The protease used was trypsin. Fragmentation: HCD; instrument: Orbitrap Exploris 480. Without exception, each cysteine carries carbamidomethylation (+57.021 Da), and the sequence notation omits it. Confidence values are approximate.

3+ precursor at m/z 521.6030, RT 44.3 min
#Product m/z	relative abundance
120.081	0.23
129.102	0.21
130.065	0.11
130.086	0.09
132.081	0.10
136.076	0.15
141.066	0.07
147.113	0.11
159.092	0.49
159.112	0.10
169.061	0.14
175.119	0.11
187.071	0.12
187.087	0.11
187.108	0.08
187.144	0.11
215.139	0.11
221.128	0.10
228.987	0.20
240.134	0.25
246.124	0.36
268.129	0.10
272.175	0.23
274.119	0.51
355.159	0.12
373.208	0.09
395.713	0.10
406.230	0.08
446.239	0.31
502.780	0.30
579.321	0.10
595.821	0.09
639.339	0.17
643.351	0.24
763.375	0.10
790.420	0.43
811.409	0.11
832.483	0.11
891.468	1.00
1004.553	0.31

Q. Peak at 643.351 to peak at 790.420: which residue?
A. The match is phenylalanine (F): gap 147.069, residue mass 147.068.

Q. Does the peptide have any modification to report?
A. Modifications to report: none.

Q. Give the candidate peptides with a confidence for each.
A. {"DGISWITFNRPEK": "99%"}

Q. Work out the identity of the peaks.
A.
| m/z | ion |
|---|---|
| 147.113 | y1 |
| 373.208 | y3 |
| 187.108 | y3++ |
| 643.351 | y5 |
| 790.420 | y6 |
| 395.713 | y6++ |
| 891.468 | y7 |
| 446.239 | y7++ |
| 1004.553 | y8 |
| 502.780 | y8++ |
| 595.821 | y9++ |
| 639.339 | y10++ |
| 129.102 | y1-H2O |
| 130.086 | y1-NH3 |
| 268.129 | b3-H2O |
| 355.159 | b4-H2O |
| 187.144 | int IT-CO |
| 215.139 | int IT |
| 246.124 | int SW-CO |
| 274.119 | int SW |
| 120.081 | Imm-F |
| 159.092 | Imm-W |

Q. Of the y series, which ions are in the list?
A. y1, y3, y5, y6, y7, y8, y9 and y10.

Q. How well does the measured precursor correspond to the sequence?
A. The deviation from the calculated m/z of 521.6036 is -1.1 ppm.

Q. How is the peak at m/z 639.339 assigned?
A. The ion y10++ gives the peak at m/z 639.339; it corresponds to the last 10 residues (SWITFNRPEK), charge 2+.

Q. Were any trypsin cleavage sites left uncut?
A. There are none.